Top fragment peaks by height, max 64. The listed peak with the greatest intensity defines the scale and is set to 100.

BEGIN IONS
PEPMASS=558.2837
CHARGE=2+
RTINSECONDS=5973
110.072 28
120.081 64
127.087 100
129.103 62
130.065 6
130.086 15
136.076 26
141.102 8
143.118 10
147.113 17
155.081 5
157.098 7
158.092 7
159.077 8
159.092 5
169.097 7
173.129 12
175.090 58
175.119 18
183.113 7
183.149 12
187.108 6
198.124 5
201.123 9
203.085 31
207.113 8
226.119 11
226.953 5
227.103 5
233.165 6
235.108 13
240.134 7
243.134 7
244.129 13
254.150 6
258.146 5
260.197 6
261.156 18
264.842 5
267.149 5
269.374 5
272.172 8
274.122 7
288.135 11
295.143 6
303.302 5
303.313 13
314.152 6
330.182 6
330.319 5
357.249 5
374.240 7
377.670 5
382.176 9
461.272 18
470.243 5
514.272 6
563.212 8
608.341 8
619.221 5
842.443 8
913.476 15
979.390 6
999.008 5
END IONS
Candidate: AMASFFSINK
Est. probability: 0.99
Competing matches: none close
Chemical formula: C51H78N12O14S
Calculated mass: 1114.5481 Da
Explained intensity: 42%
Source protein: Dynein axonemal heavy chain 5 (Dnah5, Q8VHE6)
Residues: 3409-3418
Protein's organism: Mus musculus
Measured neutral mass: 1114.553 Da
Ions assigned:
ion	m/z
F immonium	120.081
y1-H2O	129.103
y1-NH3	130.086
y1	147.113
a2	175.090
b2	203.085
y2-NH3	244.129
y2	261.156
b3	274.122
y3	374.240
internal SFF	382.176
y4	461.272
y5	608.341
y7	842.443
y8	913.476

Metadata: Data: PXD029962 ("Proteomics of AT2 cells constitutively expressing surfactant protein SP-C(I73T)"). The sample was taken from Mus musculus. Sample details: strain: C57BL/6J; material: isolated lung alveolar type 2 cells; genotype: Sftpc I73T knock-in (I73T/CreERT). The digesting enzyme was trypsin. Which instrument and fragmentation? Q Exactive HF and HCD.